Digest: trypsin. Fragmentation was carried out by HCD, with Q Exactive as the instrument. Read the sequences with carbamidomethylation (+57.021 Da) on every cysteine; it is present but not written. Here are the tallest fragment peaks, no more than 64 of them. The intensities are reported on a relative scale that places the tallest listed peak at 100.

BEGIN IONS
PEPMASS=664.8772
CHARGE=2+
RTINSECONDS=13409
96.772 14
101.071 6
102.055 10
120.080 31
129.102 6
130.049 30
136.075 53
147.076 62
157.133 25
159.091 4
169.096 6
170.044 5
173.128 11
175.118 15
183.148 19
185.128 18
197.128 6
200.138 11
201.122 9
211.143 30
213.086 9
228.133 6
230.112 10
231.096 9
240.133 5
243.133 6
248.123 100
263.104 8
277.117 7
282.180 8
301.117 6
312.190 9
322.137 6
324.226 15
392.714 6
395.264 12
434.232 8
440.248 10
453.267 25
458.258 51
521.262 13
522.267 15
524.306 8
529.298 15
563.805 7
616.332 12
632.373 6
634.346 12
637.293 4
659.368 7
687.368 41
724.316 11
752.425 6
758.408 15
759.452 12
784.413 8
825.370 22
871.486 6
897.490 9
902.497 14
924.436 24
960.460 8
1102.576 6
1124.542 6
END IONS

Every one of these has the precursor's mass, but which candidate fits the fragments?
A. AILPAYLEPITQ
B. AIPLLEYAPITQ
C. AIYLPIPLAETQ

The answer is B, AIPLLEYAPITQ. The counts of b and y ions that match are 6 for A, 8 for B and 3 for C.

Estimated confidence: 99%
Peak labels:
- Imm-Q, 101.071
- Imm-E, 102.055
- y(1)-NH3, 130.049
- Imm-Y, 136.075
- y(1), 147.076
- a(2), 157.133
- int AP, 169.096
- int IP-CO, 183.148
- b(2), 185.128
- int IP, 211.143
- y(2)-H2O, 230.112
- y(2)-NH3, 231.096
- int LE, 243.133
- y(2), 248.123
- b(3), 282.180
- int PIT, 312.190
- int IPL, 324.226
- b(4), 395.264
- y(4)-H2O, 440.248
- int PLLE, 453.267
- y(4), 458.258
- y(5), 529.298
- int PLLEY, 616.332
- int PLLEYA, 687.368
- b(8), 871.486